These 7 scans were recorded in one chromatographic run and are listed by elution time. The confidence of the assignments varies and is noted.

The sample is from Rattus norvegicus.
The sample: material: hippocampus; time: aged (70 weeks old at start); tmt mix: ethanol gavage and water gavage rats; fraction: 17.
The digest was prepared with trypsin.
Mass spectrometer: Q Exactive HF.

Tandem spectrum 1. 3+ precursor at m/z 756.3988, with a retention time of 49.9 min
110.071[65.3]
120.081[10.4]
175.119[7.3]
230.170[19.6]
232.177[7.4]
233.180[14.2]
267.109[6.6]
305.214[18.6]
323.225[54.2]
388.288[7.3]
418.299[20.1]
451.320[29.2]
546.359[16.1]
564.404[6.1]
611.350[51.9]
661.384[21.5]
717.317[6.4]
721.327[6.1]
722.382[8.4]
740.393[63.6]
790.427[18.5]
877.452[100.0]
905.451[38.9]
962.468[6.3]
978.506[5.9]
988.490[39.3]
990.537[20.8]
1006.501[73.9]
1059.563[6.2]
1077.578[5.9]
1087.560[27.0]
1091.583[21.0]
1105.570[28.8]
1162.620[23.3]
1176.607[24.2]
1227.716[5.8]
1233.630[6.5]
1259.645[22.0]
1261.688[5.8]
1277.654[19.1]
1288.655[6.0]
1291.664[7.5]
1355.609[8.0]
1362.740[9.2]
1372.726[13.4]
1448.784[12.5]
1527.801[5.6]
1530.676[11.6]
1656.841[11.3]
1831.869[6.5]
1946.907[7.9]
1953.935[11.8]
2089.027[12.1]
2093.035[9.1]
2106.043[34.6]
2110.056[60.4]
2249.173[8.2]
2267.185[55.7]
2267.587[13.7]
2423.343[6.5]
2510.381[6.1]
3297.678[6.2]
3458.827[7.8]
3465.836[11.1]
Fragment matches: y1 451.320, y2 611.350, y3 740.393, y4 877.452, y5 990.537, y6 1091.583, y7 1162.620, y8 1261.688, y9 1362.740, b1 418.299, b2 546.359, b3 661.384, b4 790.427, b5 905.451, b6 1006.501, b7 1105.570, b8 1176.607, b9 1277.654, b11 1527.801, b12 1656.841, y3-H2O 722.382, y13-H2O 1831.869, b6-H2O 988.490, b7-H2O 1087.560, b9-H2O 1259.645, b10-H2O 1372.726, a6 978.506, a7 1077.578, precursor 2267.185, internal HE 267.109, imm. H 110.071, tag ion 305.214
Proposed sequence: [TMTpro]-LQDEDTVATLHEC[Carbamidomethyl]K[TMTpro]
Confidence: 0.99
PTMs: a TMTpro tag on the N-terminus, carbamidomethylation on C13 and a TMTpro tag on K14 | Monoisotopic mass: 2266.1760 Da | Precursor mass error: -0.6 ppm | Protein match: 2',3'-cyclic-nucleotide 3'-phosphodiesterase (Cnp, P13233) | Stretches of unproven order: none

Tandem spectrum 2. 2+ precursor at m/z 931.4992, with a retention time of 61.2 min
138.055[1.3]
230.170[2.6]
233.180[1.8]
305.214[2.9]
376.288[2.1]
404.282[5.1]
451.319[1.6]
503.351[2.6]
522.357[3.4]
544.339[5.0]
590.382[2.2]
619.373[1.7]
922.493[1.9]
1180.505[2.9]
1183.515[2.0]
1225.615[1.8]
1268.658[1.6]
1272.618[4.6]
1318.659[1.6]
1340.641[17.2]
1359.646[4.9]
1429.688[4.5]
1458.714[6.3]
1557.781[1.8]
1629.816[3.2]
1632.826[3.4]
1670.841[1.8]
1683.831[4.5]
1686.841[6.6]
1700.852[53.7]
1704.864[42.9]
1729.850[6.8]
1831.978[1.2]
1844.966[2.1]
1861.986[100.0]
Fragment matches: y1 451.319, y2 522.357, y8 1272.618, y9 1359.646, y10 1458.714, b1 404.282, b2 503.351, b3 590.382, b8 1225.615, b9 1340.641, y3-H2O 619.373, a1 376.288, precursor-H2O^2 922.493, precursor 1861.986, tag ion 305.214
Proposed sequence: [TMTpro]-VVSPWNSEDAK[TMTpro] + a sodium ion in place of a proton (+21.982 Da) (site open)
Confidence: 0.90
Protein match: Pyruvate dehydrogenase E1 component subunit beta, mitochondrial (Pdhb, P49432)

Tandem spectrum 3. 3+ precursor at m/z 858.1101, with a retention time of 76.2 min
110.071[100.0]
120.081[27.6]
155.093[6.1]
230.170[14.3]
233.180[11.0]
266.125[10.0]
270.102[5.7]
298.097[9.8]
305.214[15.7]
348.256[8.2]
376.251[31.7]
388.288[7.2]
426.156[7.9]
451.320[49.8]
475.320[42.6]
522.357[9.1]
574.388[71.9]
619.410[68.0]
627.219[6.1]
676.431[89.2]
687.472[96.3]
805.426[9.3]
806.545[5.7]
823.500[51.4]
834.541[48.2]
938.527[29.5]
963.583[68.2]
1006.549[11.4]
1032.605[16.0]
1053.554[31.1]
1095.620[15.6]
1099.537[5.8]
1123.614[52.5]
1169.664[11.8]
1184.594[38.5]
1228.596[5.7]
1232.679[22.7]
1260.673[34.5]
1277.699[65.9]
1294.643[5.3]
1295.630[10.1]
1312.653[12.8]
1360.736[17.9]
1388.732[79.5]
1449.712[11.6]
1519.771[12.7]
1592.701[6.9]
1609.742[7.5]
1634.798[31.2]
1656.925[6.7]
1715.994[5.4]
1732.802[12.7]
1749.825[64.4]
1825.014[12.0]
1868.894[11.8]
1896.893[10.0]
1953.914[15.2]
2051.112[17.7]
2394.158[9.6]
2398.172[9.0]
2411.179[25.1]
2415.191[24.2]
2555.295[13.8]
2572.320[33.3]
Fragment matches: y1 451.320, y2 522.357, y3 619.410, y4 676.431, y5 823.500, y6 938.527, y7 1053.554, y8 1184.594, y9 1312.653, y10 1449.712, y11 1609.742, b1 376.251, b2 475.320, b3 574.388, b4 687.472, b5 834.541, b6 963.583, b7 1123.614, b8 1260.673, b9 1388.732, b10 1519.771, b11 1634.798, b12 1749.825, b13 1896.893, b14 1953.914, y9-H2O 1294.643, y9-NH3 1295.630, y11-NH3 1592.701, b12-NH3 1732.802, a1 348.256, a5 806.545, a7 1095.620, a8 1232.679, a9 1360.736, a13 1868.894, precursor 2572.320, internal HQ 266.125, internal C[Carbamidomethyl]H-CO 270.102, internal C[Carbamidomethyl]H 298.097, internal C[Carbamidomethyl]HQ 426.156, imm. H 110.071, imm. F 120.081, tag ion 305.214
Proposed sequence: [TMTpro]-AVVLFEC[Carbamidomethyl]HQMDDFGPAK[TMTpro]
Confidence: 0.99
PTMs: a TMTpro tag on the N-terminus, carbamidomethylation on C7 and a TMTpro tag on K17 | Monoisotopic mass: 2571.3111 Da | Precursor mass error: -1.0 ppm | Protein match: SBF1/SBF2 domain-containing protein (6430548M08Rikl, A6IZL7) | Stretches of unproven order: none

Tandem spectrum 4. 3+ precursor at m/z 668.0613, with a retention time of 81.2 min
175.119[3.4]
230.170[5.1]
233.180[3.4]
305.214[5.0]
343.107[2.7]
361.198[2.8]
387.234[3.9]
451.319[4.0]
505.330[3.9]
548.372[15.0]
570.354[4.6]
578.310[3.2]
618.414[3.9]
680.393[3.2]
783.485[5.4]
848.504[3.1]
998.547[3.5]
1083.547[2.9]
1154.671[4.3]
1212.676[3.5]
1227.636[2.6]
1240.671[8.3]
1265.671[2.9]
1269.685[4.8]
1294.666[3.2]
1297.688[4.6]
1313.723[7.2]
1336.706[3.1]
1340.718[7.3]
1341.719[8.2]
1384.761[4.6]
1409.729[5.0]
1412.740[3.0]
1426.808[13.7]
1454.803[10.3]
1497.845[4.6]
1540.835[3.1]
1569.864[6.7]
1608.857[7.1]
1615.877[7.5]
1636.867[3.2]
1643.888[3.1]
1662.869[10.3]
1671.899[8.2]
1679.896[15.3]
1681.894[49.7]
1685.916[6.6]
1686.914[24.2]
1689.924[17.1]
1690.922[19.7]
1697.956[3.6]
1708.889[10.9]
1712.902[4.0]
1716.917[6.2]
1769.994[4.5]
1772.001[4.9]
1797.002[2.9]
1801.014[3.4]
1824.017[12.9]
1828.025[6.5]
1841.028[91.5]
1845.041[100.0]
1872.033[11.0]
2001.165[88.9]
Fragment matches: y1 451.319, y2 548.372, y7 1154.671, y9 1384.761, y10 1497.845, b2 505.330, b3 618.414, b5 848.504, b8 1240.671, b9 1341.719, b10 1454.803, a8 1212.676, a9 1313.723, a10 1426.808, tag ion 305.214
Proposed sequence: [TMTpro]-SILTEQLETIPK[TMTpro] with a sodium ion in place of a proton (+21.982 Da) (unlocalised)
Confidence: 0.40

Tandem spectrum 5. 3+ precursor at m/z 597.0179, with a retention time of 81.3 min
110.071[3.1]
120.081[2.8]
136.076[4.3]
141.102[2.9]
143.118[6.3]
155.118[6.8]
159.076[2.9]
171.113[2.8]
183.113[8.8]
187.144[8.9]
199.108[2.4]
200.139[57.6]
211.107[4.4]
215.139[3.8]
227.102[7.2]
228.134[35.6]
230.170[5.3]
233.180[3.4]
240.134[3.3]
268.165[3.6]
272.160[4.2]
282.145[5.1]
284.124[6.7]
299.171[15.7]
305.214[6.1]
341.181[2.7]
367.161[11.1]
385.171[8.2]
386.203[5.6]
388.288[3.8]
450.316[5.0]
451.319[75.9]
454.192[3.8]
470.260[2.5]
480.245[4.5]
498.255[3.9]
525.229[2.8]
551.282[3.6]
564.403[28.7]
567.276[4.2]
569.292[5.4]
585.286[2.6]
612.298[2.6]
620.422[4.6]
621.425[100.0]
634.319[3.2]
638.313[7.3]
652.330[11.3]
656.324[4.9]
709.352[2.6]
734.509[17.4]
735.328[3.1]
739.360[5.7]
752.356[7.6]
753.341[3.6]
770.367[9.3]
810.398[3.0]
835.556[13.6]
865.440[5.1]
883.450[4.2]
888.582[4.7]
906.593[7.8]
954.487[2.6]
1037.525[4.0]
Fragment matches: y1 451.319, y2 564.403, y3 621.425, y4 734.509, y5 835.556, y6 906.593, b2 228.134, b3 299.171, b4 386.203, b6 612.298, b8 770.367, b9 883.450, b10 954.487, y6-H2O 888.582, b2-NH3 211.107, b3-NH3 282.145, b8-H2O 752.356, b8-NH3 753.341, b9-H2O 865.440, b11-H2O 1037.525, a2 200.139, internal LG-CO 143.118, internal AS 159.076, internal LG 171.113, internal TL-CO 187.144, internal PE-CO 199.108, internal TL 215.139, internal PE 227.102, internal LAS 272.160, internal PEG 284.124, internal ASPE 385.171, internal PEGTL 498.255, internal PEGTLA 569.292, tag ion 305.214
Proposed sequence: NLASPEGTLATLGLK[TMTpro]
Confidence: 0.99
PTMs: a TMTpro tag on K15 | Monoisotopic mass: 1788.0318 Da | Precursor mass error: +0.1 ppm | Protein match: Dmx-like 2 (Dmxl2, F1M3W5) | Stretches of unproven order: N1-L2, P5-E6, G7-T8

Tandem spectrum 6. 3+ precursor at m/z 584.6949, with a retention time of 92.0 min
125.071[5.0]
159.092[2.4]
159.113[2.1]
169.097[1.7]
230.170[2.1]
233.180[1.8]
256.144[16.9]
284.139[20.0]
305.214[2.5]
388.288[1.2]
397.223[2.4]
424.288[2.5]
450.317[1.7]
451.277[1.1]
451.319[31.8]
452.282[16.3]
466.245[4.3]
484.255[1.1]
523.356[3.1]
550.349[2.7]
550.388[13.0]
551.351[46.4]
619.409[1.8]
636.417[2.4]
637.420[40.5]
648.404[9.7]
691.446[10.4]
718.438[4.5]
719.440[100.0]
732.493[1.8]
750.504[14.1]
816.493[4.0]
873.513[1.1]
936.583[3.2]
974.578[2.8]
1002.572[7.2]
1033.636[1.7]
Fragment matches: y1 451.319, y2 550.388, y3 637.420, y4 750.504, y5 936.583, y6 1033.636, b1 452.282, b2 551.351, b3 648.404, b4 719.440, b5 816.493, b6 1002.572, y3-H2O 619.409, y4-H2O 732.493, a1 424.288, a2 523.356, a4 691.446, a6 974.578, internal PA 169.097, internal PW-CO 256.144, internal PW 284.139, internal PWL 397.223, internal PWLS 484.255, imm. W 159.092, tag ion 305.214
Proposed sequence: [TMTpro]-FVPAPWLSVK[TMTpro]
Confidence: 0.99
PTMs: a TMTpro tag on the N-terminus and a TMTpro tag on K10 | Monoisotopic mass: 1751.0631 Da | Precursor mass error: -0.1 ppm | Stretches of unproven order: none

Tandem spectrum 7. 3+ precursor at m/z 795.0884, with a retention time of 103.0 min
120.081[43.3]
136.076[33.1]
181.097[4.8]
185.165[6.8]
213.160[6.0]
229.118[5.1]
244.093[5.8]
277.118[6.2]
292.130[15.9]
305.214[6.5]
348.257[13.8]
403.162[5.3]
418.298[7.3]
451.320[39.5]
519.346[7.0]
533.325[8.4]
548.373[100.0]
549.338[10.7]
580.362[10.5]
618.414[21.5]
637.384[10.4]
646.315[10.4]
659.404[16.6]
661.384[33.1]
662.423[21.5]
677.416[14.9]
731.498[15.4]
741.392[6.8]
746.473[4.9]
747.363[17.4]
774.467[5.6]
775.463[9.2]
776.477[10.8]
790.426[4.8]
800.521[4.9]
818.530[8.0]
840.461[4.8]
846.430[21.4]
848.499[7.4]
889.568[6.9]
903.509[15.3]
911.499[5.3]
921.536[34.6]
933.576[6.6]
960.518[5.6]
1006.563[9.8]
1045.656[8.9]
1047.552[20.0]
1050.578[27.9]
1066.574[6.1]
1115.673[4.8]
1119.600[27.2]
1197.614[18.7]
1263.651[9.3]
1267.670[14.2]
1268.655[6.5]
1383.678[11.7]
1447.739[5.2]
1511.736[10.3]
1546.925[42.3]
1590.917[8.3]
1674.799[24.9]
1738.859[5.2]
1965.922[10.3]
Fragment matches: y3^2 181.097, y6 646.315, y7 747.363, y8 846.430, b2 549.338, b3 662.423, b7 1119.600, imm. F 120.081, tag ion 305.214
Proposed sequence: [TMTpro]-MILLDDNFASIVTGVEEGR
Confidence: 0.85
PTMs: a TMTpro tag on the N-terminus | Monoisotopic mass: 2382.2426 Da | Precursor mass error: +0.3 ppm | Stretches of unproven order: M1-I2, L4-N7, F8-I11, G14-E16, E17-R19